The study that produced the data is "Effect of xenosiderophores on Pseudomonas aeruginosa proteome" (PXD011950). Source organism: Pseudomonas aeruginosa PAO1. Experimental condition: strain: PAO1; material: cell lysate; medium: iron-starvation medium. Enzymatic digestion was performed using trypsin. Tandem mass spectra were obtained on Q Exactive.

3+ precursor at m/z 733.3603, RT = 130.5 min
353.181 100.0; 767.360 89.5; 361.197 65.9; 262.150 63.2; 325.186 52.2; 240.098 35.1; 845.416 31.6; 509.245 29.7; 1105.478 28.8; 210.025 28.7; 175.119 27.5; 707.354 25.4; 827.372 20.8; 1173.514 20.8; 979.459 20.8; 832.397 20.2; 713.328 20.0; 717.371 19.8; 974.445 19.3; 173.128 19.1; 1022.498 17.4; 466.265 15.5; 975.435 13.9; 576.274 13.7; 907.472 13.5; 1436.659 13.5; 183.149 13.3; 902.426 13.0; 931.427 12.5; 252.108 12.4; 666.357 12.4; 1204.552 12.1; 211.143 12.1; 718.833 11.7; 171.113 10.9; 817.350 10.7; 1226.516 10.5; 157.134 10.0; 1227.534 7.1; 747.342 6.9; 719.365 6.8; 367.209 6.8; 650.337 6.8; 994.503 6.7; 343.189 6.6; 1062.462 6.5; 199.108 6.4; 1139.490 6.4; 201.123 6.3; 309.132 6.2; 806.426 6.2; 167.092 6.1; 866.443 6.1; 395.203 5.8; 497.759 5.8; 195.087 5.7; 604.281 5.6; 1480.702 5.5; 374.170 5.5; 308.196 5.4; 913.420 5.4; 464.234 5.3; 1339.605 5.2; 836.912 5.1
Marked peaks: y1+ +R (175.119), y2+ +S (262.150), y5+ +QAD (576.274), y6+ +H (713.328), y7+ +N (827.372), y8+ +F (974.445), y9+ +M (1105.478), y10+ +V (1204.552), y14++ (845.416), y15++ +N (902.426), b2+ +SL (201.123), b4+ +GH (395.203), b5+ +N (509.245), b8+ +PLF (866.443), b9+ +Q (994.503), b9++ (497.759), y14-NH3++ (836.912), a2+ (173.128), a4+ (367.209), int GHN (309.132), int NPL (325.186)
Matches:
#1 SLGHNPLFQVMFNHQADSR | confident
PTMs: none; Monoisotopic mass: 2197.0487 Da; Matched intensity: 36%; Backbone bonds with an ion: 12 of 18; Organism: Pseudomonas aeruginosa; Observed mass: 2197.059 Da; Stretches of unproven order: S1-L2, G3-H4, P6-F8, Q15-D17